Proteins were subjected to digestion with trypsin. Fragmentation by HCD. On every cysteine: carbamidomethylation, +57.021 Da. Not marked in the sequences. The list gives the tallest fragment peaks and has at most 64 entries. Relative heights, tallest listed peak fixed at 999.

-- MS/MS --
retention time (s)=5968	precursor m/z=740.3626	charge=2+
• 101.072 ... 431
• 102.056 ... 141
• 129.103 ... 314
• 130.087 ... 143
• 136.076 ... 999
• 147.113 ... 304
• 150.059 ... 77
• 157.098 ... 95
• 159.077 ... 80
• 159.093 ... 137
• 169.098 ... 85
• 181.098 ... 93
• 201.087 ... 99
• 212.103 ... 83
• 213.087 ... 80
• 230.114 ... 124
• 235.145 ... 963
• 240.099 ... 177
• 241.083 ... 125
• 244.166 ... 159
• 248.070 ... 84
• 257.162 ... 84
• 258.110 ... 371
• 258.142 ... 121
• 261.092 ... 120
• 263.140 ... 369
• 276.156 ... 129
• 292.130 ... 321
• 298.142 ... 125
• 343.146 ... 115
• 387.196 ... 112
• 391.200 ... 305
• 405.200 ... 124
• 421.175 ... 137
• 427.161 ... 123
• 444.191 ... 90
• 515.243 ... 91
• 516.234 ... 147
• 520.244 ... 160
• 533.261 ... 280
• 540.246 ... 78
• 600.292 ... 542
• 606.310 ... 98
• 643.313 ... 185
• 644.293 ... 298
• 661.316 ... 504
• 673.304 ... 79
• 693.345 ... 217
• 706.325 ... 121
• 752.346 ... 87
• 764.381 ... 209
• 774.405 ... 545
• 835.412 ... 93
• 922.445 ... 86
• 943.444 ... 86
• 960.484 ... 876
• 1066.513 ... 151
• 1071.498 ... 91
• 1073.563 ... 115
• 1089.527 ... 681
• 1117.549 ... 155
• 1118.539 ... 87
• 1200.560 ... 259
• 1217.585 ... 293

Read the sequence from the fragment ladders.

A precursor at m/z 740.3626 with charge 2+ means a neutral mass of 1478.711 Da.

Here is the y series, read from the C-terminus and starting from water plus a proton (19.018):
y1 147.113: +128.095 = K
y2 276.156: +129.043 = E
y3 405.200: +129.044 = E
y4 533.261: +128.061 = Q
y5 661.316: +128.055 = Q
y6 774.405: +113.089 = L/I
y7 960.484: +186.079 = W
y8 1089.527: +129.043 = E
y9 1217.585: +128.058 = Q
Whole peptide (MH+) minus the last y ion: 262.13 = maybe V + Y; order not shown

b ions read from the N-terminal end; the starting point is a proton (1.007):
b2 263.140: +262.133 = maybe V + Y; order not shown
b3 391.200: +128.060 = Q
b4 520.244: +129.044 = E
b5 706.325: +186.081 = W

That gives {262.133}QEWLQQEEK; these steps do not settle the rest. Each L may be isoleucine.

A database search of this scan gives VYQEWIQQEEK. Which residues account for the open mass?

- VY: calculated 262.132, observed 262.133
Whole peptide: calculated 1478.704 Da, measured 1478.711.

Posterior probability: 99%
Peak labels:
y1 147.113
y2 276.156
y3 405.200
y4 533.261
y5 661.316
y6 774.405
y7 960.484
y8 1089.527
y9 1217.585
b2 263.140
b3 391.200
b4 520.244
b5 706.325
y1-H2O 129.103
y1-NH3 130.087
y4-H2O 515.243
y4-NH3 516.234
y5-H2O 643.313
y5-NH3 644.293
y9-NH3 1200.560
y9-H2O^2 600.292
a2 235.145
int QE-CO 230.114
int QE-H2O 240.099
int QE 258.110
int YQ 292.130
int YQE 421.175
int QEW 444.191
Imm-Q 101.072
Imm-E 102.056
Imm-Y 136.076
Imm-W 159.093